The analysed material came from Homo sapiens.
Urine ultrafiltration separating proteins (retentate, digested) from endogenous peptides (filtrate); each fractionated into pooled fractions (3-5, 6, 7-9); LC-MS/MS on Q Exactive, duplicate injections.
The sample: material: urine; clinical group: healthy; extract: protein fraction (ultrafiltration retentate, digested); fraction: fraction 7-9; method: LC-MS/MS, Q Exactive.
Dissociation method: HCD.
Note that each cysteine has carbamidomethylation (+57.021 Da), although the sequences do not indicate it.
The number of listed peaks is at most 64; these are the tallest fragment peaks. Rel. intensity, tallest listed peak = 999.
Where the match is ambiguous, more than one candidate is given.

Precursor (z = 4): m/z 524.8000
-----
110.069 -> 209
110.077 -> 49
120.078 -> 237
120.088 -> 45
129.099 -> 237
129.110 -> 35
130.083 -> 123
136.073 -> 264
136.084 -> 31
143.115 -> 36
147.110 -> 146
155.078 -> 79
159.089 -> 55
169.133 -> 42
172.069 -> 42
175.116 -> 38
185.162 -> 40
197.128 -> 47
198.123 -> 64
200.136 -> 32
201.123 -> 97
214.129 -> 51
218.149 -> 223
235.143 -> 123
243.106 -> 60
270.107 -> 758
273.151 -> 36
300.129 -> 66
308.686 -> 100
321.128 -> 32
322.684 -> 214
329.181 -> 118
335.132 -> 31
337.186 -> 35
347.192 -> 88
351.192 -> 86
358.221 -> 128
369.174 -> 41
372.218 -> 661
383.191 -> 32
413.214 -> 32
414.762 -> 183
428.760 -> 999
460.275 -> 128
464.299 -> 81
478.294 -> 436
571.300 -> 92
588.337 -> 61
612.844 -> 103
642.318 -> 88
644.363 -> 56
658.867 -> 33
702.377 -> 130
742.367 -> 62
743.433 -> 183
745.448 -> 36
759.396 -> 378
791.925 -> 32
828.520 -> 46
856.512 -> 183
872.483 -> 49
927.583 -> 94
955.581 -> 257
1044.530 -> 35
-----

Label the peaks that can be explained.
y2	218.149
y3	347.192
y4	460.275
y5	588.337
y6	702.377
y7	759.396
y8	872.483
y10	1044.530
y11^2+	571.300
b2	214.129
b3	351.192
b5^2+	273.151
b6	644.363
b6^2+	322.684
b7	743.433
b7^2+	372.218
b8	856.512
b8^2+	428.760
b9	955.581
b9^2+	478.294
b12^2+	612.844
y2-NH3	201.123
y3-H2O	329.181
y7-NH3	742.367
a8	828.520
a9	927.583
int. PV-CO	169.133
int. PV	197.128
int. NQ	243.106
int. PGD	270.107
int. GNQ	300.129
int. VPGD	369.174
int. PGDL	383.191
int. LGNQ	413.214
imm(H)	110.069

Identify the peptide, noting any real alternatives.
GRHPPVVLVPGDLGNQLEAK
Probability: 0.90

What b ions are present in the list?
b2, b3, b5, b6, b7, b8, b9 and b12.